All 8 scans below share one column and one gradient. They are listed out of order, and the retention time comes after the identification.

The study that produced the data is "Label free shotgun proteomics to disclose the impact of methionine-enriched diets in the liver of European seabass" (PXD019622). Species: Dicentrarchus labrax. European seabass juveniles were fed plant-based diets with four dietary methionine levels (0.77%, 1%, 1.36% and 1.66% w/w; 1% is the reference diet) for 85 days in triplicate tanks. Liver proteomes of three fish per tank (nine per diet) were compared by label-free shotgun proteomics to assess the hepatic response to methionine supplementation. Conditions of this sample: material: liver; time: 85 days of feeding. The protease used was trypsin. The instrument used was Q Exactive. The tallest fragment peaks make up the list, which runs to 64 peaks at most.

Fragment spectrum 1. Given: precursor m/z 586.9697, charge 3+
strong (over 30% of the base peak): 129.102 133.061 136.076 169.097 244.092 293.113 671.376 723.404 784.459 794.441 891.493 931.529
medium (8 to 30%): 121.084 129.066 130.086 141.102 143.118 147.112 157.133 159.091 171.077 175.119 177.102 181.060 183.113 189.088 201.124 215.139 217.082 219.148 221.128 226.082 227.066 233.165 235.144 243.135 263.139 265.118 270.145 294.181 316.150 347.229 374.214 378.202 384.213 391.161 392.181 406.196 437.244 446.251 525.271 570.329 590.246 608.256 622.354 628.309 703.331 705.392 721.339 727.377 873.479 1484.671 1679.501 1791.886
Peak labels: {"147.112": "y1 +K", "347.229": "y3 +TV", "622.354": "y5 +FQ", "723.404": "y6 +T", "794.441": "y7 +A", "891.493": "y8 +P", "446.251": "y8^2", "217.082": "b2 +TD", "316.150": "b3 +V", "608.256": "b5 +YE", "721.339": "b6 +L", "129.102": "y1-H2O", "130.086": "y1-NH3", "705.392": "y6-H2O", "873.479": "y8-H2O", "437.244": "y8-H2O^2", "590.246": "b5-H2O", "703.331": "b6-H2O", "189.088": "a2", "270.145": "internal PAT", "392.181": "internal VYE", "406.196": "internal YEL", "136.076": "imm Y"}
ID: TDVYELFPATFQTVK (prob. 99%)
Retention time: 131.1 min

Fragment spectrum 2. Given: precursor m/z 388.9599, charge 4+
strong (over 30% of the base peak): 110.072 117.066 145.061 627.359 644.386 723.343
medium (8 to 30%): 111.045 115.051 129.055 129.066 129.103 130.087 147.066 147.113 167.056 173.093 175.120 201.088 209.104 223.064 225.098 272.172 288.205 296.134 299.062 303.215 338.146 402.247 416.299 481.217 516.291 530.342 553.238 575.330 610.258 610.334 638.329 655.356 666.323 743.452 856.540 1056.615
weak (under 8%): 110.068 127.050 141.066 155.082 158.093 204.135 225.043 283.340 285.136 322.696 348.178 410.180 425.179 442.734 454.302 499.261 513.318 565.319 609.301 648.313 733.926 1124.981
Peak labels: {"147.113": "y1 +K", "303.215": "y2 +R", "416.299": "y3 +L", "530.342": "y4 +N", "644.386": "y5 +N", "322.696": "y5^2", "743.452": "y6 +V", "856.540": "y7 +L", "1056.615": "y9 +AE", "145.061": "b2 +SG", "129.103": "y1-H2O", "130.087": "y1-NH3", "513.318": "y4-NH3", "627.359": "y5-NH3", "127.050": "b2-H2O", "117.066": "a2", "115.051": "internal GG", "129.066": "internal GA", "173.093": "internal AE-CO", "201.088": "internal AE", "209.104": "internal HA", "225.098": "internal SH", "296.134": "internal ASH", "338.146": "internal HAE", "425.179": "internal SHAE", "110.072": "imm H"}
ID: SGGASHAELVNNLRK (prob. 99%)
Retention time: 22.6 min

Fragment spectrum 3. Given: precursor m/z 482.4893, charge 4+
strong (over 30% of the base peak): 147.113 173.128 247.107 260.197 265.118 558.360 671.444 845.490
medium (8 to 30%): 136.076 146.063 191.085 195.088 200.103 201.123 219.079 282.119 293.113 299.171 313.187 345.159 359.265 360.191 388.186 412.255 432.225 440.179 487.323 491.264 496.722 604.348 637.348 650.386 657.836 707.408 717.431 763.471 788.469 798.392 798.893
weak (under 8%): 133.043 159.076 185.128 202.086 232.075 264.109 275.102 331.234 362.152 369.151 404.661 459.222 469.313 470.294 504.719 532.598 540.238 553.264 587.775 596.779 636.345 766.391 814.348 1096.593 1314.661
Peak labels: {"147.113": "y1 +K", "260.197": "y2 +L", "331.234": "y3 +A", "491.264": "y4 +C[Carbamidomethyl]", "604.348": "y5 +I", "717.431": "y6 +L", "788.469": "y7 +A", "845.490": "y8 +G", "1096.593": "y11 +GGH", "1314.661": "y13 +SM", "657.836": "y13^2", "798.392": "y16^2 +SGH", "532.598": "y16^3", "219.079": "b2 +MS", "191.085": "a2", "264.109": "internal SGH-H2O", "282.119": "internal SGH", "345.159": "internal IC[Carbamidomethyl]A", "369.151": "internal SGHS", "133.043": "imm C(cam)", "798.893": "y16^2 13C"}
ID: MSISGHSMGGHGALIC[Carbamidomethyl]ALK (prob. 99%)
Retention time: 59.4 min

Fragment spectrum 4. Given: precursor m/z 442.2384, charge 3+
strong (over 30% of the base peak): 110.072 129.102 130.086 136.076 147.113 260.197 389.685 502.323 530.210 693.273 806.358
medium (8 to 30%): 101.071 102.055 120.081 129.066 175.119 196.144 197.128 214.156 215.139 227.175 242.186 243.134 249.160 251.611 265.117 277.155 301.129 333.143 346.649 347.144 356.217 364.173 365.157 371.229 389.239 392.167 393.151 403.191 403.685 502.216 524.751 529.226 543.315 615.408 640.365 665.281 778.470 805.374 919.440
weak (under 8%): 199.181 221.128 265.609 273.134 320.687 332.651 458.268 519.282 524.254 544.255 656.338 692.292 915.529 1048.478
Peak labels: {"147.113": "y1 +K", "260.197": "y2 +L", "389.239": "y3 +E", "502.323": "y4 +I", "615.408": "y5 +I", "778.470": "y6 +Y", "915.529": "y7 +H", "458.268": "y7^2", "129.102": "y1-H2O", "130.086": "y1-NH3", "242.186": "y2-H2O", "371.229": "y3-H2O", "392.167": "b4-H2O", "393.151": "b4-NH3", "529.226": "b5-H2O", "530.210": "b5-NH3", "265.117": "b5-H2O^2", "265.609": "b5-NH3^2", "692.292": "b6-H2O", "693.273": "b6-NH3", "346.649": "b6-H2O^2", "347.144": "b6-NH3^2", "805.374": "b7-H2O", "806.358": "b7-NH3", "403.191": "b7-H2O^2", "403.685": "b7-NH3^2", "919.440": "b8-NH3", "1048.478": "b9-NH3", "524.254": "b9-H2O^2", "524.751": "b9-NH3^2", "101.071": "a1", "199.181": "internal II-CO", "215.139": "internal IE-CO", "227.175": "internal II", "243.134": "internal IE", "249.160": "internal YI-CO", "273.134": "internal HY-CO", "277.155": "internal YI", "301.129": "internal HY", "356.217": "internal IIE", "519.282": "internal YIIE", "102.055": "imm E", "110.072": "imm H", "136.076": "imm Y"}
ID: QGSHHYIIELK (prob. 99%)
Retention time: 31.4 min

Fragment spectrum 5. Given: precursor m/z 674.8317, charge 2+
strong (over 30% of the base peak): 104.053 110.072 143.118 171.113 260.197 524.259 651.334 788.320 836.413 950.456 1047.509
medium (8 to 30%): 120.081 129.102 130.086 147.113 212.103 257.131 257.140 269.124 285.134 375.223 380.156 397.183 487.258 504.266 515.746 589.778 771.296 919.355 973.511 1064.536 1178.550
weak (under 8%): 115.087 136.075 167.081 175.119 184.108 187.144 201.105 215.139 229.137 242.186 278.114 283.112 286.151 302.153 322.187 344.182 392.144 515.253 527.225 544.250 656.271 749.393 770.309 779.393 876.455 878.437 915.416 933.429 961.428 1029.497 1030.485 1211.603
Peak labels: {"147.113": "y1 +K", "260.197": "y2 +L", "375.223": "y3 +D", "504.266": "y4 +E", "651.334": "y5 +F", "779.393": "y6 +Q", "836.413": "y7 +G", "950.456": "y8 +N", "1047.509": "y9 +P", "524.259": "y9^2", "1178.550": "y10 +M", "589.778": "y10^2", "171.113": "b2 +AV", "302.153": "b3 +M", "129.102": "y1-H2O", "130.086": "y1-NH3", "242.186": "y2-H2O", "933.429": "y8-NH3", "1029.497": "y9-H2O", "1030.485": "y9-NH3", "515.253": "y9-H2O^2", "515.746": "y9-NH3^2", "143.118": "a2", "184.108": "internal PN-CO", "212.103": "internal PN", "269.124": "internal PNG", "392.144": "internal FED", "397.183": "internal PNGQ", "544.250": "internal PNGQF", "104.053": "imm M", "120.081": "imm F"}
ID: AVMPNGQFEDLK (prob. 99%)
Retention time: 67.8 min

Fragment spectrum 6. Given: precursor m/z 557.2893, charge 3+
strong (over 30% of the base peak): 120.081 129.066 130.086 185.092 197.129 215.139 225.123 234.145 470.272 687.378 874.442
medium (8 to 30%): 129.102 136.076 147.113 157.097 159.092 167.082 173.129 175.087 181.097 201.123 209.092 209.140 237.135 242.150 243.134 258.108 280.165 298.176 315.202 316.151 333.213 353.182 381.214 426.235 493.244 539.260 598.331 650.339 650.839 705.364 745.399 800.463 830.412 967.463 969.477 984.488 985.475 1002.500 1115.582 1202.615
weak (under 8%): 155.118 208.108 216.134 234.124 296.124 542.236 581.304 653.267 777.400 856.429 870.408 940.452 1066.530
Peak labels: {"147.113": "y1 +K", "234.145": "y2 +S", "333.213": "y3 +V", "470.272": "y4 +H", "598.331": "y5 +Q", "745.399": "y6 +F", "874.442": "y7 +E", "1002.500": "y8 +Q", "1115.582": "y9 +L", "1202.615": "y10 +S", "650.339": "y11^2 +P", "243.134": "b2 +EI", "129.102": "y1-H2O", "130.086": "y1-NH3", "216.134": "y2-H2O", "315.202": "y3-H2O", "581.304": "y5-NH3", "856.429": "y7-H2O", "984.488": "y8-H2O", "985.475": "y8-NH3", "493.244": "y8-NH3^2", "705.364": "y12-H2O^2", "225.123": "b2-H2O", "353.182": "b3-H2O", "215.139": "a2", "157.097": "internal PS-CO", "167.082": "internal PS-H2O", "173.129": "internal SL-CO", "185.092": "internal PS", "201.123": "internal SL", "209.140": "internal HV-CO", "237.135": "internal HV", "242.150": "internal IQ", "258.108": "internal QE", "280.165": "internal PSL-H2O", "298.176": "internal PSL", "426.235": "internal IQPS", "542.236": "internal EFQH", "120.081": "imm F", "650.839": "y11^2 13C"}
ID: EIQPSLQEFQHVSK (prob. 99%)
Retention time: 62.4 min

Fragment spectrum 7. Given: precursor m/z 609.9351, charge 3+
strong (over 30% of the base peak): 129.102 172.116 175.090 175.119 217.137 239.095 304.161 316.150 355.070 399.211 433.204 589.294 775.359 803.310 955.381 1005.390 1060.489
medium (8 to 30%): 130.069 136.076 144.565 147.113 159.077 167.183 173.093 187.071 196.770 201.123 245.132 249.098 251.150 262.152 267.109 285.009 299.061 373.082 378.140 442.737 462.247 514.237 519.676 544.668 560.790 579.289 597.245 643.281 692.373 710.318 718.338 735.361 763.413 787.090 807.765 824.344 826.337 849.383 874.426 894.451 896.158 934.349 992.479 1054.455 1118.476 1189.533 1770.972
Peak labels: {"175.119": "y1 +R", "262.152": "y2 +S", "399.211": "y3 +H", "514.237": "y4 +D", "643.281": "y5 +E", "803.310": "y6 +C[Carbamidomethyl]", "934.349": "y7 +M", "1005.390": "y8 +A", "1118.476": "y9 +I", "597.245": "b5", "894.451": "b8 +LIA", "175.090": "a2"}
ID: MAEQHLIAMC[Carbamidomethyl]EDHSR (prob. 99%)
Retention time: 35.5 min

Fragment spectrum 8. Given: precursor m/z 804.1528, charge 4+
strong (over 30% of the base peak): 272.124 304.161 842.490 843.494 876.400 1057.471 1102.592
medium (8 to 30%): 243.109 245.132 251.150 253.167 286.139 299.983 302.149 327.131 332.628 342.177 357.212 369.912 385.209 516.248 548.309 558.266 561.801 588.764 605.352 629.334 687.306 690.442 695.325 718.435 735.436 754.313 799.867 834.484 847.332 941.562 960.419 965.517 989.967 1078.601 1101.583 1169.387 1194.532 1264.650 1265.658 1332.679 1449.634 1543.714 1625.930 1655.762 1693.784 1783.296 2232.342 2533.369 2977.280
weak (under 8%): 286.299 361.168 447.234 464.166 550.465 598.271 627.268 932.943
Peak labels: {"304.161": "y2 +ER", "687.306": "y6", "847.332": "y7 +C[Carbamidomethyl]", "960.419": "y8 +L", "1057.471": "y9 +P", "1194.532": "y10 +H", "876.400": "y16^2", "932.943": "y17^2 +L", "989.967": "y18^2 +N", "272.124": "b3 +VGD", "385.209": "b4 +I", "516.248": "b5 +M", "629.334": "b6 +L", "561.801": "b10^2", "588.764": "y10-H2O^2", "357.212": "a4", "245.132": "internal IM", "251.150": "internal HI", "286.139": "internal GDI", "302.149": "internal PGF", "327.131": "internal PND", "558.266": "internal PGFAGQ"}
ID: VGDIMLIKDHINLPGFAGQHPLC[Carbamidomethyl]GPNDER (prob. 99%)
Another precursor seems to contribute: GGQVYC[Carbamidomethyl]VPIGGMLVR (2+, m/z 803.42): b3 243.109, b4 342.177, y8 842.490, y9 941.562, y10 1101.583, y11 1264.650
Retention time: 106.1 min